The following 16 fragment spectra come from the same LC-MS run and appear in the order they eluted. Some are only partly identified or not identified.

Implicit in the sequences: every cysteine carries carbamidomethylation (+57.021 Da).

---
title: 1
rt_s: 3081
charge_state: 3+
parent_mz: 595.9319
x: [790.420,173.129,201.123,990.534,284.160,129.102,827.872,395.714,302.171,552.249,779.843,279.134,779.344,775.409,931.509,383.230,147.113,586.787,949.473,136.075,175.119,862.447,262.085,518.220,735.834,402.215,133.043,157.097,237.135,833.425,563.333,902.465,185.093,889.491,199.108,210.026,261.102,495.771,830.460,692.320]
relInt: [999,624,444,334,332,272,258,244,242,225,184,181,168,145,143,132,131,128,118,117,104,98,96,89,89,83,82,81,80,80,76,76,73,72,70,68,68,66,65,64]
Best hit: unassigned

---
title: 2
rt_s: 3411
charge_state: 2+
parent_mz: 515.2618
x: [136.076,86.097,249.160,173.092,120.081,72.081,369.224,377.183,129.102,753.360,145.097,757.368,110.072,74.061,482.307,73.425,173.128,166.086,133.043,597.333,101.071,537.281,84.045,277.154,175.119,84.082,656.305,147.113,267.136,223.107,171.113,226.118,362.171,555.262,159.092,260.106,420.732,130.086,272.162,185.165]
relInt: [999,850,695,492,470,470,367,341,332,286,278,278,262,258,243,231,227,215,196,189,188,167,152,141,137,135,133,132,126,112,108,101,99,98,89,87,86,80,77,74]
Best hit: LYPTYMNK
ID confidence: low, 55%
Other contenders: another sequence or form - low, 45%
Fragment annotation:
imm. T	74.06
imm. K-NH3	84.08
imm. L/I	86.10
y(1)-H2O	129.10
y(1)-NH3	130.09
imm. Y	136.08
y(1)	147.11
a(2)	249.16
b(2)	277.15
int YPT	362.17
y(6)²⁺	377.18
y(4)	555.26
y(5)	656.31
y(6)	753.36

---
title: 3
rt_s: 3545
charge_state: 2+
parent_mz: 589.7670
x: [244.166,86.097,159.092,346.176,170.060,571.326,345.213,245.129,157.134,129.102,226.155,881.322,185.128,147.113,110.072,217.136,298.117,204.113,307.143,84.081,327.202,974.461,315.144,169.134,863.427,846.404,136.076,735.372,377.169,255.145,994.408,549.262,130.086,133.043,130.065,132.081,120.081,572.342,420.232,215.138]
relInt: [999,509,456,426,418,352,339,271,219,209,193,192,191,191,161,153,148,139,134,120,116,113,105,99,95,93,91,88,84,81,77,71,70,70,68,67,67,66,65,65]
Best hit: ALLGCDENMR
ID confidence: low, 45%
Other contenders: another sequence or form - low, 55%
Fragment annotation:
imm. L/I	86.10
imm. C(cam)	133.04
a(2)	157.13
b(2)	185.13
y(7)	881.32
y(8)	994.41

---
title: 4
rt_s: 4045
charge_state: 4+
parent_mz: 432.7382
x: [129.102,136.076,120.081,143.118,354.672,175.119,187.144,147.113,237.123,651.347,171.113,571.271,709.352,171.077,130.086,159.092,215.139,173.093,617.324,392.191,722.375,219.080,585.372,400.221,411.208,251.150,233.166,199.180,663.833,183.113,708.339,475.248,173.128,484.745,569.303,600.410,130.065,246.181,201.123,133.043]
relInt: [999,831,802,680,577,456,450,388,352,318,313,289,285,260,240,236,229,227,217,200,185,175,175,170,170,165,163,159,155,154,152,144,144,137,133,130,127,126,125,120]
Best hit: KTASSLNQVLDHLSSK
ID confidence: low, 40%
Other contenders: another sequence or form - low, 60%
Fragment annotation:
y(1)-H2O	129.10
y(1)-NH3	130.09
y(1)	147.11
y(7)²⁺	400.22
b(5)	475.25

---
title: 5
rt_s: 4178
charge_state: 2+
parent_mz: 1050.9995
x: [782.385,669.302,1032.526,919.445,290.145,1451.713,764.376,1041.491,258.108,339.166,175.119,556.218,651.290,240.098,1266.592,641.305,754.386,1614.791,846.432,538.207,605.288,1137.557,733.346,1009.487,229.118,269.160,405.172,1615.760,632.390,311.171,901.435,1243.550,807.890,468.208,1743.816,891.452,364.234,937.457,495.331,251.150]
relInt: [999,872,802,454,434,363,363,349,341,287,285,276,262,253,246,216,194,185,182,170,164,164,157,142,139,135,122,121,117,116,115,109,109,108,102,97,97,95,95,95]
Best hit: unassigned

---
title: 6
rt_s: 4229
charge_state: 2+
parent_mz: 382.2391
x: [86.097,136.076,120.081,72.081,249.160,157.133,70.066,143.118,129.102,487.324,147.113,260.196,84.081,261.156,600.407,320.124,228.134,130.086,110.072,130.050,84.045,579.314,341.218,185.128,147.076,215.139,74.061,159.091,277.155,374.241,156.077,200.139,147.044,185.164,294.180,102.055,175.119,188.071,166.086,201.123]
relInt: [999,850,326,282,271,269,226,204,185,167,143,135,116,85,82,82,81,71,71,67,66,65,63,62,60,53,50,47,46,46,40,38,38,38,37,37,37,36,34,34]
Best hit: unassigned

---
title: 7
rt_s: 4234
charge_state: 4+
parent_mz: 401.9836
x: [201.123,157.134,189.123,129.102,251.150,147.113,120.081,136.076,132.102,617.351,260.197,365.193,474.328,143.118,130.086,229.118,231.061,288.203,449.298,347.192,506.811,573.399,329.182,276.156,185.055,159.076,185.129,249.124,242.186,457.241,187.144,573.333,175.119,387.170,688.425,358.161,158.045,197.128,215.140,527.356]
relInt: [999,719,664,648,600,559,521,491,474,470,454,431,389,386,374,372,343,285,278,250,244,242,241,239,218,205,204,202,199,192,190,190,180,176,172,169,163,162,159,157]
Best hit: IHNLDDLRPLGTIK
ID confidence: fairly high, 90%
Other contenders: none
PTMs: none | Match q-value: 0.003 | Protein: WD repeat-containing protein 89 (NEMVEDRAFT_v1g213921, A7SL07) | Residues: 58-71
Fragment annotation:
y(1)-H2O	129.10
y(1)-NH3	130.09
y(1)	147.11
y(4)-NH3²⁺	201.12
y(2)-H2O	242.19
b(2)	251.15
y(2)	260.20
b(3)	365.19
y(8)²⁺	449.30
y(9)²⁺	506.81

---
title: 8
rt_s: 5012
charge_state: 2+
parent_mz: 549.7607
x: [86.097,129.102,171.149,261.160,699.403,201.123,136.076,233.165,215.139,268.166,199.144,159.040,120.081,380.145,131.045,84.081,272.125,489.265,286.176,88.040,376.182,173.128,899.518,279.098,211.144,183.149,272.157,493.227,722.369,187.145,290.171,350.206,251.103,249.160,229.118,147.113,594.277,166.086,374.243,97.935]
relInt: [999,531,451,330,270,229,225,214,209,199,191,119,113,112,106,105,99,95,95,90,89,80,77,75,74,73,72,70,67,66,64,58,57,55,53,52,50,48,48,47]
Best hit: unknown

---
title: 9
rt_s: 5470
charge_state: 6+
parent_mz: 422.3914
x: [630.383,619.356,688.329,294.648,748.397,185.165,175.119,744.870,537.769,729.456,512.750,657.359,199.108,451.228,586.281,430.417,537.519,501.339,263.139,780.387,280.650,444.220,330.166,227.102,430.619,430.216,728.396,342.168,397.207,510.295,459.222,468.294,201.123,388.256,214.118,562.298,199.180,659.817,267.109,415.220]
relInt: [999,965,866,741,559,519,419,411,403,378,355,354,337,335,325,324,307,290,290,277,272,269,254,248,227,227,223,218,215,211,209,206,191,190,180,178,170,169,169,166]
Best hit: GIVIHEIAHALGFFHEQSRPDR
ID confidence: fairly high, 90%
Other contenders: none
PTMs: none | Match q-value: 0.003 | Protein: Metalloendopeptidase (NEMVEDRAFT_v1g124608, A7SNB7) | Residues: 60-81
Fragment annotation:
y(1)	175.12
y(8)³⁺	342.17
y(7)²⁺	444.22
int HEIA	451.23
y(11)³⁺	459.22
y(8)²⁺	512.75
y(9)²⁺	586.28
y(10)²⁺	659.82
y(11)²⁺	688.33
y(12)²⁺	744.87
y(13)²⁺	780.39

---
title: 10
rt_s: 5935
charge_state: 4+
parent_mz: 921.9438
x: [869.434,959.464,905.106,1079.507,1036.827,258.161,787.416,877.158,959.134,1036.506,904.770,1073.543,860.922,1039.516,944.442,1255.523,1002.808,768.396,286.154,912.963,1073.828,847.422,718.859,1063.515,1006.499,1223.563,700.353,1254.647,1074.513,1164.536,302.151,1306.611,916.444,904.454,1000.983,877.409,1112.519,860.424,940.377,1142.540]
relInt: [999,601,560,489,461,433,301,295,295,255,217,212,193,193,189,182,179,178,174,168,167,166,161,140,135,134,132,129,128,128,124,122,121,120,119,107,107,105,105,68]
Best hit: unassigned

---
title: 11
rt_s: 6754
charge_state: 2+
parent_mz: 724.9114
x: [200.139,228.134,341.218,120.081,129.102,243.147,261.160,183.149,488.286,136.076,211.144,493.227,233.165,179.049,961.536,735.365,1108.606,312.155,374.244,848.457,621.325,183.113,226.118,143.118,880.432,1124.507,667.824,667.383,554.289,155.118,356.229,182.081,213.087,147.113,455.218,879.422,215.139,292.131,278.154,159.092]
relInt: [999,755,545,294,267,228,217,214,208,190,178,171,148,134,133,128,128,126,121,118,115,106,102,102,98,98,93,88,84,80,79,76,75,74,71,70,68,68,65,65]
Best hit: unknown

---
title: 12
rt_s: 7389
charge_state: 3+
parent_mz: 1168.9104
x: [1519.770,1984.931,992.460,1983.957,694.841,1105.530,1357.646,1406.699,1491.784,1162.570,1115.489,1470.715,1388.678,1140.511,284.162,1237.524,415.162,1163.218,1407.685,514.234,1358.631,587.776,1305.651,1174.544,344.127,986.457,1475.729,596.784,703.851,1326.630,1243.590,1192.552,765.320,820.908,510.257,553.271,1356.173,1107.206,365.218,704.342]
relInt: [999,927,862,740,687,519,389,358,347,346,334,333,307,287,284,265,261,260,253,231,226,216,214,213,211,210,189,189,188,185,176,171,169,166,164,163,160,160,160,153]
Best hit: unknown

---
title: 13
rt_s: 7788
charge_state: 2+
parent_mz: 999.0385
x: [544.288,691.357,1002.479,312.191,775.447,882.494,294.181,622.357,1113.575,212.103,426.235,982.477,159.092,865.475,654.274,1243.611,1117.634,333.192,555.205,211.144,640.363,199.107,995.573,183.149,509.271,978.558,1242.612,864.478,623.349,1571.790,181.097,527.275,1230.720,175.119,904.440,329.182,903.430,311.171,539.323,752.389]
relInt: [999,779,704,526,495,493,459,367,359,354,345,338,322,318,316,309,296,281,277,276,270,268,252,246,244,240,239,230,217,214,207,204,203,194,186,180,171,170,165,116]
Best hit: [-17.0265]-QDAEQVLLDKVPGSFLVR
ID confidence: fairly high, 85%
Other contenders: another sequence or form - very low, 15%
PTMs: cyclisation to pyroglutamate on the N-terminus | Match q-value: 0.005 | Protein: SH2 domain-containing protein (NEMVEDRAFT_v1g80195, A7RFH8) | Residues: 47-64
Fragment annotation:
y(1)	175.12
b(5)	555.21
b(6)	654.27
y(7)	775.45
y(10)	1117.63
y(11)	1230.72

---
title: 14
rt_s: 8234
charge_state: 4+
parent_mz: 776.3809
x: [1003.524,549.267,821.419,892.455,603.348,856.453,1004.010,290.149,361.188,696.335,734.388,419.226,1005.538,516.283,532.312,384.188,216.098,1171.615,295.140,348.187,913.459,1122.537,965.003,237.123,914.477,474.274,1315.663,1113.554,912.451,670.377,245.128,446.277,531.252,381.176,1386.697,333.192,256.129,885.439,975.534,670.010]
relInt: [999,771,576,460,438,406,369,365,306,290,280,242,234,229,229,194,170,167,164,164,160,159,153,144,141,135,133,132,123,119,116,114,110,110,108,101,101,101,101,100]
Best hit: no peptide assigned

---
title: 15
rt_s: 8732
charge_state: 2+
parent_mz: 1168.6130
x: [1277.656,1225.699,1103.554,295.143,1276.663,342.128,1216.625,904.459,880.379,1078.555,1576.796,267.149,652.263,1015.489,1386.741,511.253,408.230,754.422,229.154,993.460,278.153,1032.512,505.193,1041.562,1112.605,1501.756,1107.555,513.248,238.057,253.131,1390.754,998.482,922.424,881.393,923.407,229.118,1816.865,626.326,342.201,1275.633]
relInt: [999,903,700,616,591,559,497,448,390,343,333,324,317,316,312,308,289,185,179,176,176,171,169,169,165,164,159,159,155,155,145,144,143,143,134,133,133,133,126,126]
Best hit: unassigned
Seems to contain ions of: FFILDEADGLLAQGNNDLIMK (2+, m/z 1169.10): y(2) 278.15, b(2) 295.14, b(3) 408.23, y(8) 904.46, y(9) 1032.51, y(10) 1103.55, y(13) 1386.74, y(17) 1816.87

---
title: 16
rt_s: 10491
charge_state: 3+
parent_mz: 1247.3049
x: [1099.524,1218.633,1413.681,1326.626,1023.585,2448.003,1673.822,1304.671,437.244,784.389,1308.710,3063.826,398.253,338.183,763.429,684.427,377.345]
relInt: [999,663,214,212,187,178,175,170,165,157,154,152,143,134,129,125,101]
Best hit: VDIQNPVFDYIPPELVNLFISNIGGNSPSYVYR
ID confidence: fairly high, 90%
Other contenders: none
PTMs: none | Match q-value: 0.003 | Protein: Translation initiation factor eIF2B subunit beta (NEMVEDRAFT_v1g240614, A7RTR4) | Residues: 309-341
Fragment annotation:
y(2)	338.18
y(3)	437.24
y(6)	784.39
y(10)	1099.52
y(22)²⁺	1218.63
b(11)	1304.67
y(12)	1326.63
y(13)	1413.68
y(15)	1673.82

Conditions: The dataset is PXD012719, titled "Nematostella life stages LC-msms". The sample derives from Nematostella vectensis. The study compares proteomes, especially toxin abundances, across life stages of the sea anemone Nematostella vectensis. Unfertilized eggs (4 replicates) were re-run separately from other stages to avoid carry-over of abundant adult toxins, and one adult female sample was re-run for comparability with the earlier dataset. Digestion enzyme: trypsin. Instrument used: Q Exactive. Fragmentation used: HCD.